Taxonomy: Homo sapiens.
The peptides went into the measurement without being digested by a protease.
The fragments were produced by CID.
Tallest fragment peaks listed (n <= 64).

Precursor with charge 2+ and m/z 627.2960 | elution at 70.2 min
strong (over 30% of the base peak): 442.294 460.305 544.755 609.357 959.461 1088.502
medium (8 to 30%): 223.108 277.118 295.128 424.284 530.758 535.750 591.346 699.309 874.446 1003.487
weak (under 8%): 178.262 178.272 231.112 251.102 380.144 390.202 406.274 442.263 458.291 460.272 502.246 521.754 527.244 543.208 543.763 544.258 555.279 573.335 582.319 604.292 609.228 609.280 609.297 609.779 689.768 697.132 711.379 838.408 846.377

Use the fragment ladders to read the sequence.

The uncharged mass of the precursor at m/z 627.2960 (2+) is 1252.577 Da.

The y series is read from the C-terminus and starts from water plus a proton (19.018):
y2 295.128: +276.110 = maybe E + F; order not shown
y4 555.279: +260.151 = maybe F + L/I; order not shown
y5 711.379: +156.100 = R
y6 874.446: +163.067 = Y
y7 1003.487: +129.041 = E
From the last y ion to the intact peptide (MH+): 250.10 = maybe S + Y; order not shown

b series, reading in from the N-terminus, initial value a proton (1.007):
b2 251.102: +250.095 = maybe C + F, or S + Y; order not shown
b3 380.144: +129.042 = E
b4 543.208: +163.064 = Y
b5 699.309: +156.101 = R
b6 846.377: +147.068 = F
b7 959.461: +113.084 = L/I
b8 1088.502: +129.041 = E
MH+ less water exceeds the last b ion by 147.07, corresponding to F

Reading, N- to C-terminus: (250.095 Da)EYRFLEF (unresolved stretches are given as masses). Read L as L or I.

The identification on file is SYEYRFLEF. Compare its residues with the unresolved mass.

250.095 = SY (calculated 250.095)
Total: 1252.576 Da calculated, 1252.577 Da from the precursor.

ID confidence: confident
Ion assignments:
ion	m/z
a2+	223.108
b2+	251.102
y2-H2O+	277.118
y2+	295.128
b3+	380.144
y3-H2O+	390.202
y7++	502.246
b8-H2O++	535.750
b4+	543.208
b8++	544.755
y4+	555.279
b5+	699.309
y5+	711.379
b6+	846.377
y6+	874.446
b7+	959.461
y7+	1003.487
b8+	1088.502